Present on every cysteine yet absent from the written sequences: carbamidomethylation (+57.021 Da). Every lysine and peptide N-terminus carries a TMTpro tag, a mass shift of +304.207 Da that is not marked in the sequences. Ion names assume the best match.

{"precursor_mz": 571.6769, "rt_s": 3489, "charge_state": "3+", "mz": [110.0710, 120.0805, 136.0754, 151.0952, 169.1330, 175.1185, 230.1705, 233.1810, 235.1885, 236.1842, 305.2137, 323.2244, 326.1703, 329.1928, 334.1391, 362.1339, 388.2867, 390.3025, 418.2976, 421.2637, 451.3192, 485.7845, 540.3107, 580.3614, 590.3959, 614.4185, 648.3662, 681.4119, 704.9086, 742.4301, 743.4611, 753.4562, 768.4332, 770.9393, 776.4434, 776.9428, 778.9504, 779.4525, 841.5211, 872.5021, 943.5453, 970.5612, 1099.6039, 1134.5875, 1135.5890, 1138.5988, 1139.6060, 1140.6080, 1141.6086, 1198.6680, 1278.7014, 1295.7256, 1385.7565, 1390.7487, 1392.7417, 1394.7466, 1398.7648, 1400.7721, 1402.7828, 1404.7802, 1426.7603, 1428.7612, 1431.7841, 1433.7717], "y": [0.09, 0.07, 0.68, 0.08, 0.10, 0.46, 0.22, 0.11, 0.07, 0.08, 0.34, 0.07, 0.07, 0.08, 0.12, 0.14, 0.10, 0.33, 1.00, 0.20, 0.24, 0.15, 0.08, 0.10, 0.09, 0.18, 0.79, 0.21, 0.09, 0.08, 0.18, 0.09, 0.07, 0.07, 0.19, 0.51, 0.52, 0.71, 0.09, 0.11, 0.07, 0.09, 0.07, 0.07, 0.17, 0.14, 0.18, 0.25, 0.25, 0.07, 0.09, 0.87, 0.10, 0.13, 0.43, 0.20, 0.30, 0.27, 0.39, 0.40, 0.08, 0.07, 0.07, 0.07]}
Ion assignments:
  136.0754 Y immonium
  175.1185 y1+
  305.2137 tag ion
  326.1703 internal PVE
  390.3025 a1+
  418.2976 b1+
  421.2637 y4++
  485.7845 y5++
  590.3959 y2-NH3+
  614.4185 b3+
  648.3662 y8++
  743.4611 b4+
  753.4562 y3-NH3+
  841.5211 y4+
  872.5021 b5+
  943.5453 b6+
  970.5612 y5+
  1099.6039 y6+
  1198.6680 y7+
  1278.7014 y8-NH3+
  1295.7256 y8+
Putative peptide: LPVEEAYKR (prob. 99%)
Mods: only the fixed ones
Elemental formula: C66[13C]14H131N15[15N]4O21
Precursor mass error: -1.7 ppm
Source protein: Desmoplakin (DSP, P15924)
Protein positions: 2310-2318
Measured neutral mass: 1712.009 Da

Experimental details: Species of origin: Homo sapiens. Cleavage enzyme: trypsin. Acquisition: HCD on Orbitrap Exploris 480.